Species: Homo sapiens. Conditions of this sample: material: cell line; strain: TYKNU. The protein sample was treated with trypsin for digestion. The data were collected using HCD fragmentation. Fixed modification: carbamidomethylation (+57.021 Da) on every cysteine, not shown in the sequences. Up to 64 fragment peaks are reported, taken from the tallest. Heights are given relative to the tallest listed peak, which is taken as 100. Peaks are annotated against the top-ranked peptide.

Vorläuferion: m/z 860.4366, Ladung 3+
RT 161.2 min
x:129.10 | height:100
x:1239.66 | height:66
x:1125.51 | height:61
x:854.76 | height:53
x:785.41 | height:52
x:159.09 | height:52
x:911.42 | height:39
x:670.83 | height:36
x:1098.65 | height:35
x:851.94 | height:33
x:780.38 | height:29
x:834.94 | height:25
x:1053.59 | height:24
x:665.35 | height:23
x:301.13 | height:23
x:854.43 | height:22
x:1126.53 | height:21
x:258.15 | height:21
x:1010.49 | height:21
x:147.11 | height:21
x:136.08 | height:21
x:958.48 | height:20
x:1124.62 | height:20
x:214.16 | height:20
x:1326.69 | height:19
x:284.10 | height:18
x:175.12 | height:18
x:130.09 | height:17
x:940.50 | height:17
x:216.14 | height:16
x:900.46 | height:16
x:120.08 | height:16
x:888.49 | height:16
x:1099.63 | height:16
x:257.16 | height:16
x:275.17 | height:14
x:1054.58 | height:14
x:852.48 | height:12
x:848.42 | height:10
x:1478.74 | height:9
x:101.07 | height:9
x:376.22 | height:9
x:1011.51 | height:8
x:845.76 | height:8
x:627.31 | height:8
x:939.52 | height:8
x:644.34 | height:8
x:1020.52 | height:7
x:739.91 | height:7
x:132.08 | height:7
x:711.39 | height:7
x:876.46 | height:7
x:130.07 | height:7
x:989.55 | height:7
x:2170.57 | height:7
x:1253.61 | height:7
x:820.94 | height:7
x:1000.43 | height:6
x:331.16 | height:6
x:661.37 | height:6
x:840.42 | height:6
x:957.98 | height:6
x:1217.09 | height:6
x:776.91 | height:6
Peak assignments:
- 147.11: y1 +K
- 275.17: y2 +Q
- 376.22: y3 +T
- 665.35: y6 +STT
- 780.38: y7 +D
- 911.42: y8 +M
- 1010.49: y9 +V
- 1125.51: y10 +D
- 1253.61: y11 +K
- 627.31: y11²⁺
- 670.83: y12²⁺ +S
- 301.13: b2 +WN
- 940.50: b8
- 1053.59: b9 +L
- 1124.62: b10 +A
- 1239.66: b11 +D
- 1326.69: b12 +S
- 785.41: b14²⁺ +KD
- 834.94: b15²⁺ +V
- 900.46: b16²⁺ +M
- 957.98: b17²⁺ +D
- 1217.09: b22²⁺
- 129.10: y1-H2O
- 130.09: y1-NH3
- 257.16: y2-H2O
- 258.15: y2-NH3
- 284.10: b2-NH3
- 854.43: parent-H2O³⁺
- 854.76: parent-NH3³⁺
- 216.14: internal SK
- 331.16: internal DSK
- 101.07: Q immonium
- 159.09: W immonium
Assignment: WNVSRPSLLADSKDVMDSTTTQK (0.99)
Chemical formula: C109H179N31O39S | Calculated monoisotopic mass: 2578.2697 Da | Error: +7.1 ppm | Bond coverage: 14 of 22 | Residues whose order the peaks leave open: W1-N2, V3-L8, S18-T20